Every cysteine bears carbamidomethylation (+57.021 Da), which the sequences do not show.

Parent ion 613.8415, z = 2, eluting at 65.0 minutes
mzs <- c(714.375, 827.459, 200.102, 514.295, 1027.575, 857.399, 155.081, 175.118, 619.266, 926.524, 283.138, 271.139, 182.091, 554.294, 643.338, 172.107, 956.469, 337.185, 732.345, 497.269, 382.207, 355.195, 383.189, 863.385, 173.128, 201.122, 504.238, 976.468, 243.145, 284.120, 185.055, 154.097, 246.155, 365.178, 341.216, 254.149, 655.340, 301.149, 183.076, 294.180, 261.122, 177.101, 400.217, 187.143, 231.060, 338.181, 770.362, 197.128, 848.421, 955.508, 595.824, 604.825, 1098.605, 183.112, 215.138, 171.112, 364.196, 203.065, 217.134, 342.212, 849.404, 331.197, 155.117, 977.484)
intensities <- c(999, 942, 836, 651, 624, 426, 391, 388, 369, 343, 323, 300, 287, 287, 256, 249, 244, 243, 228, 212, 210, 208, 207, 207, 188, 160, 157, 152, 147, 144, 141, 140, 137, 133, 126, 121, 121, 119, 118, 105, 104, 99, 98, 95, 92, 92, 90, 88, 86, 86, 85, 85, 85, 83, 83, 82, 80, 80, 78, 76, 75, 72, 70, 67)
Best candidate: no peptide assigned

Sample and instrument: The digest was prepared with trypsin. The peptide ions were fragmented by HCD; the mass spectrometer was Q Exactive.